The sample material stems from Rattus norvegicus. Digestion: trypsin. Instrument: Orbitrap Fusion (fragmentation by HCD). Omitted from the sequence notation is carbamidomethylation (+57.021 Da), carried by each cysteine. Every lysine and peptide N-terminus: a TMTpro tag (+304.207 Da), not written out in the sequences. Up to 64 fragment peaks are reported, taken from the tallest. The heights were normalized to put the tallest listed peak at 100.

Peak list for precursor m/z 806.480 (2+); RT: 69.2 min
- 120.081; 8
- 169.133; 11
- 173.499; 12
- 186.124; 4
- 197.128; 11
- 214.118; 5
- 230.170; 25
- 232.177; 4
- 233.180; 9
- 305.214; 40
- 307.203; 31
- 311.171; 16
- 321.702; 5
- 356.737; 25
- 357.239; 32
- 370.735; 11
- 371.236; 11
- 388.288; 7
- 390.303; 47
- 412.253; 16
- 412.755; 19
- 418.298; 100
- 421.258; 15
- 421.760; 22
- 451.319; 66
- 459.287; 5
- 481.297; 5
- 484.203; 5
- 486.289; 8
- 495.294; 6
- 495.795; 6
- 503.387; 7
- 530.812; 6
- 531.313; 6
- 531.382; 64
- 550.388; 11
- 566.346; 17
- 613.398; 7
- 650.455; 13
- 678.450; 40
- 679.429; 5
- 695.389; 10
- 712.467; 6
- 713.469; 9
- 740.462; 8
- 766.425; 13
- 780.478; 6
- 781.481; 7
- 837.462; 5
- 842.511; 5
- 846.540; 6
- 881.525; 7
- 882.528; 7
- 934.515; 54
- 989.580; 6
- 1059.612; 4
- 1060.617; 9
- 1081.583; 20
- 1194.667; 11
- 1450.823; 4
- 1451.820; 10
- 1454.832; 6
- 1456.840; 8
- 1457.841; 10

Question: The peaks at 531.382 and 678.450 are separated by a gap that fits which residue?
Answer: The gap comes to 147.068. The residue that fits is phenylalanine (F), residue mass 147.068.

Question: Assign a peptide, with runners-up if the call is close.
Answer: IIFPAAEDK (confidence 99%)

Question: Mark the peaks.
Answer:
m/z 418.298: b1
m/z 451.319: y1
m/z 531.382: b2
m/z 934.515: y6
m/z 390.303: a1
m/z 305.214: cleaved tag
m/z 678.450: b3
m/z 1081.583: y7
m/z 566.346: y2
m/z 766.425: y4
m/z 650.455: a3
m/z 1194.667: y8
m/z 695.389: y3
m/z 120.081: imm F
m/z 503.387: a2
m/z 846.540: b5
m/z 484.203: internal-PAAED
m/z 837.462: y5

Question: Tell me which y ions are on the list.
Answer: y1, y2, y3, y4, y5, y6, y7 and y8.